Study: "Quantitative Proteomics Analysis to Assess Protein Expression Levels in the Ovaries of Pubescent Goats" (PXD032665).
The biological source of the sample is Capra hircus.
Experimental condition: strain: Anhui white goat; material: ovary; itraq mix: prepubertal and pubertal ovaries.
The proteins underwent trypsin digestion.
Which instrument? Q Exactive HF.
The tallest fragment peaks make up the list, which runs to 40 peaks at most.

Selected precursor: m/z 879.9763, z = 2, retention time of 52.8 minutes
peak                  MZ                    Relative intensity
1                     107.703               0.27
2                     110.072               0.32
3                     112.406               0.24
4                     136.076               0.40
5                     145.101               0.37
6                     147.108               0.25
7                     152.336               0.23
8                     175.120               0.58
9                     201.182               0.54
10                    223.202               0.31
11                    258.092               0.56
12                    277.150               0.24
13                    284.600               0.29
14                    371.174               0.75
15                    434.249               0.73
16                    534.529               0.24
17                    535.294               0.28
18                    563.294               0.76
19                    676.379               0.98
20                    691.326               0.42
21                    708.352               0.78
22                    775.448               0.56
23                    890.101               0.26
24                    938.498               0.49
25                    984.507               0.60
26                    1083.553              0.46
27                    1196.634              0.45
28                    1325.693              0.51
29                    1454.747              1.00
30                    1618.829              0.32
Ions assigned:
175.120  y1 +R
708.352  y5
984.507  y7 +YL
1083.553  y8 +V
1196.634  y9 +L
1325.693  y10 +E
434.249  b1 +(+304.21)-E
563.294  b2 +E
676.379  b3 +L
775.448  b4 +V
938.498  b5 +Y
691.326  y5-NH3
535.294  a2
258.092  PC(+57.02) internal
371.174  LPC(+57.02) internal
136.076  Imm-Y
Best hit: (+304.21)-EELVYLPC(+57.02)IYR (0.99)
PTMs: an iTRAQ 8-plex tag on the N-terminus and carbamidomethylation on C8
Formula: C74[13C]7H127N18[15N]O22S
Monoisotopic mass: 1757.9329 Da
Bonds covered: 7 of 10
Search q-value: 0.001
Precursor neutral mass: 1757.938 Da